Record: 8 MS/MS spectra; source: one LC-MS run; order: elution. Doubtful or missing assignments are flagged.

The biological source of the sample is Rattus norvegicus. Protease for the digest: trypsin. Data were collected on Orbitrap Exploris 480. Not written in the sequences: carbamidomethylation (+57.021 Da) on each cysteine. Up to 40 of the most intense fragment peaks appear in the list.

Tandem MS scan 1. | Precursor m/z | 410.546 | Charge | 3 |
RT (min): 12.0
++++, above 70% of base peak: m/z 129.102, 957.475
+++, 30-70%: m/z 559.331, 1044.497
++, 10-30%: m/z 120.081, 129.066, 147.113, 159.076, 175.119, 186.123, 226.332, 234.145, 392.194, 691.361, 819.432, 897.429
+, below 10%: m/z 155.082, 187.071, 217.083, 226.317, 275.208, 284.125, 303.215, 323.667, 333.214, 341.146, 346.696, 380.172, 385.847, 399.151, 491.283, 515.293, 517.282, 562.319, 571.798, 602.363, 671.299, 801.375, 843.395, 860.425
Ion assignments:
* 175.119 = y_1
* 559.331 = y_4
* 860.425 = y_7
* 957.475 = y_8
* 571.798 = y_10²⁺
* 671.299 = b_7
* 843.395 = y_7-NH3
* 284.125 = internal-PGE
* 399.151 = internal-PGED
First choice: SGKPGEDVRER
ID confidence: 99%
Molecular formula: C49H84N18O19
Calculated mass: 1228.6160 Da
Probable second peptide in the scan: GAEASAVSK (2+, m/z 410.21): b_2 129.066, y_1 147.113, y_2 234.145, y_3 333.214, y_5 491.283, y_6 562.319, y_7 691.361

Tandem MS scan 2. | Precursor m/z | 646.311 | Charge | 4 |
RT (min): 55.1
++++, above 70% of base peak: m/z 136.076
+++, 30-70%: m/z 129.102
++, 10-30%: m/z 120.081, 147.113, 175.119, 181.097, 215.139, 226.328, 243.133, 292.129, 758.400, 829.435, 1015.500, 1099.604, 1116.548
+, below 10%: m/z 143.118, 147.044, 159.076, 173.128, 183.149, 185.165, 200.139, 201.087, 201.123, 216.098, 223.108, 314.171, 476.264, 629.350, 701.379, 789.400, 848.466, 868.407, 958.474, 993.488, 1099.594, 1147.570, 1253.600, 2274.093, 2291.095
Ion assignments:
* 175.119 = y_1
* 476.264 = y_4
* 701.379 = y_6
* 758.400 = y_7
* 829.435 = y_8
* 958.474 = y_9
* 1015.500 = y_10
* 1116.548 = y_11
* 1253.600 = y_12
* 2291.095 = y_22
* 292.129 = b_2
* 2274.093 = y_22-NH3
* 868.407 = b_16-H2O²⁺
* 159.076 = internal-SA
* 201.087 = internal-EA
* 215.139 = internal-LE-CO
* 216.098 = internal-QS
* 243.133 = internal-LE
* 136.076 = imm. Y
First choice: YQSAGLHCLELGHTGEAGPQAMVR
ID confidence: 90%
Molecular formula: C109H172N34O35S2
Calculated mass: 2581.2166 Da

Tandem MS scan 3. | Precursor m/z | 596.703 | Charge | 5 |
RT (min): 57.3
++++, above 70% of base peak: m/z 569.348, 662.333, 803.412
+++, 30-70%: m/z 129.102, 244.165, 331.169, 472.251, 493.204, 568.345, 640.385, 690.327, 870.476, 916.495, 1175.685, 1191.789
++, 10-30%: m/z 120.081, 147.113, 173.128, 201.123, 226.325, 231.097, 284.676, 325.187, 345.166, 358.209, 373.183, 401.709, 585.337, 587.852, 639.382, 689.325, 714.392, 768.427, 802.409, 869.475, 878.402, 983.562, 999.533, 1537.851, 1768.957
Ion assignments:
* 147.113 = y_1
* 244.165 = y_2
* 373.183 = b_3
* 472.251 = b_4
* 585.337 = b_5
* 129.102 = y_1-H2O
First choice: RSEVLESLNKDAVNEEESVHWQRPK
ID confidence: 90%
Molecular formula: C127H203N39O44
Calculated mass: 2978.4846 Da

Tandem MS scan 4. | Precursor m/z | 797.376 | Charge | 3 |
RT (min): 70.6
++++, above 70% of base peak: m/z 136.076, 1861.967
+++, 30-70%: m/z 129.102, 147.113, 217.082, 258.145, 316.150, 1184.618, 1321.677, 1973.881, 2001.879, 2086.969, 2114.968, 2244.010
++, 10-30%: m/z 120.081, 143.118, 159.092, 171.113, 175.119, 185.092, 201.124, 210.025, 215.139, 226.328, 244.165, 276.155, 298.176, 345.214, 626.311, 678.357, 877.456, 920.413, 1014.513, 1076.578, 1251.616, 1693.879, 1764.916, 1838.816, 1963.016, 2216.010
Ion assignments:
* 147.113 = y_1
* 276.155 = y_2
* 678.357 = y_11²⁺
* 1838.816 = b_16
* 2001.879 = b_17
* 2114.968 = b_18
* 2244.010 = b_19
* 129.102 = y_1-H2O
* 258.145 = y_2-H2O
* 1973.881 = a_17
* 2086.969 = a_18
* 2216.010 = a_19
* 120.081 = imm. F
* 136.076 = imm. Y
First choice: ASERAEMMELNDRFASYIEK
ID confidence: 90%
Molecular formula: C101H160N28O35S2
Calculated mass: 2389.1042 Da
Probable second peptide in the scan: TDVLTPAGTTIHGLHALEQGGFR (3+, m/z 797.75): y_1 175.119, b_2 217.082, b_3 316.150, y_8 877.456, y_9 1014.513, y_11 1184.618, y_12 1321.677, y_16 1693.879, y_17 1764.916, y_18 1861.967, y_19 1963.016

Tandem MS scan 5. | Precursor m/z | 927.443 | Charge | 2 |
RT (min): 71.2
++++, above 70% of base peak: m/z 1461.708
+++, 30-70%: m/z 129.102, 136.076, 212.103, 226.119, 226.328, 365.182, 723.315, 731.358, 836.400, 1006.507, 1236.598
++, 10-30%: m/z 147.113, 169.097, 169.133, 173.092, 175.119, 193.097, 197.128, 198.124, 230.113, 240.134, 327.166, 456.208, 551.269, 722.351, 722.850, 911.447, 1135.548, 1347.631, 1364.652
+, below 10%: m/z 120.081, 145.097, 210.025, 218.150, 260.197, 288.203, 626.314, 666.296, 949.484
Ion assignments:
* 147.113 = y_1
* 260.197 = y_2
* 551.269 = y_4
* 666.296 = y_5
* 723.315 = y_6
* 836.400 = y_7
* 949.484 = y_8
* 1006.507 = y_9
* 1135.548 = y_10
* 1236.598 = y_11
* 1364.652 = y_12
* 1461.708 = y_13
* 731.358 = y_13²⁺
* 173.092 = b_2
* 230.113 = b_3
* 129.102 = y_1-H2O
* 1347.631 = y_12-NH3
* 722.351 = y_13-H2O²⁺
* 722.850 = y_13-NH3²⁺
* 212.103 = b_3-H2O
* 145.097 = a_2
* 198.124 = internal-PQ-CO
* 226.119 = internal-PQ
* 327.166 = internal-PQT
* 456.208 = internal-PQTE
* 626.314 = internal-PQTEGL
* 136.076 = imm. Y
First choice: ATGYPQTEGLLGDCMLK
ID confidence: 99%
Molecular formula: C79H128N20O27S2
Calculated mass: 1852.8699 Da

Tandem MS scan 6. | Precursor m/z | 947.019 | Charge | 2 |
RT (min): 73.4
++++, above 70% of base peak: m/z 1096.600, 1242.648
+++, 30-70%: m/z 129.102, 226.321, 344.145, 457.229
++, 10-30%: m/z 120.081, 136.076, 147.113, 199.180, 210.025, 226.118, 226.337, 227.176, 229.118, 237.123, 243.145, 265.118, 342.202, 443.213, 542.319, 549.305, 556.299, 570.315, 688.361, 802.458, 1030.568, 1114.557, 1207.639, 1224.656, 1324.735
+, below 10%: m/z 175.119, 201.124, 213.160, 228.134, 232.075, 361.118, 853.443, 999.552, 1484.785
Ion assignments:
* 147.113 = y_1
* 688.361 = y_6
* 999.552 = y_9
* 1096.600 = y_10
* 1224.656 = y_11
* 227.176 = b_2
* 342.202 = b_3
* 457.229 = b_4
* 570.315 = b_5
* 129.102 = y_1-H2O
* 1207.639 = y_11-NH3
* 199.180 = a_2
* 542.319 = a_5
* 344.145 = internal-LDD
* 443.213 = internal-DDLV
First choice: LLDDLVQPPTITQQSPK
ID confidence: 99%
Molecular formula: C84H141N21O28
Calculated mass: 1892.0255 Da

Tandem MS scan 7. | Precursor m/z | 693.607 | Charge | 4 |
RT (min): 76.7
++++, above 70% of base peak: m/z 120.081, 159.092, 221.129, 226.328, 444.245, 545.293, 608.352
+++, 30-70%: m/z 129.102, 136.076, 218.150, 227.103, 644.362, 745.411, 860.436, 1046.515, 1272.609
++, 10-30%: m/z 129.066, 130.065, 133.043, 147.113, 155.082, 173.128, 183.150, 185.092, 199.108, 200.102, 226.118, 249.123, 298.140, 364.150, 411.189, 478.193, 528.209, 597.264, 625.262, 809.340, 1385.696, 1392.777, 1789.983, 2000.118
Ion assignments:
* 147.113 = y_1
* 608.352 = y_5
* 1789.983 = y_17
* 2000.118 = y_19
* 249.123 = b_2
* 364.150 = b_3
* 129.102 = y_1-H2O
* 221.129 = a_2
* 226.118 = internal-GPA
* 444.245 = internal-VTKD
* 120.081 = imm. F
* 133.043 = imm. C(cam)
First choice: TFDTFCPLGPALVTKDTIADPHNLK
ID confidence: 90%
Molecular formula: C125H195N31O38S
Calculated mass: 2770.4000 Da

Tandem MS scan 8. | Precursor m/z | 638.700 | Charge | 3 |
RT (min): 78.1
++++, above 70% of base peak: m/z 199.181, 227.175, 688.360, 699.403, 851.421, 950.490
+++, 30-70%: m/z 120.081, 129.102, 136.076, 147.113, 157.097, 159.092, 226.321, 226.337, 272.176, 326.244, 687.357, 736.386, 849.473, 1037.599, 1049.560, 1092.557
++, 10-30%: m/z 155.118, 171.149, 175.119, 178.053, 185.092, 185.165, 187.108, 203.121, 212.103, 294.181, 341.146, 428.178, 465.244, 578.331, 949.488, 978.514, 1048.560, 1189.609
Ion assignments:
* 147.113 = y_1
* 699.403 = y_7
* 1037.599 = y_11
* 129.102 = y_1-H2O
* 272.176 = a_2
* 159.092 = imm. W
First choice: WLVIDHIPAAVPTVTGPK
ID confidence: 60%
Lower-ranked matches: anything else, 40%
Probable second peptide in the scan: SPNELVDDLFK (2+, m/z 638.82): b_2 185.092, y_2 294.181, b_4 428.178, y_6 736.386, y_7 849.473, y_8 978.514, y_9 1092.557, y_10 1189.609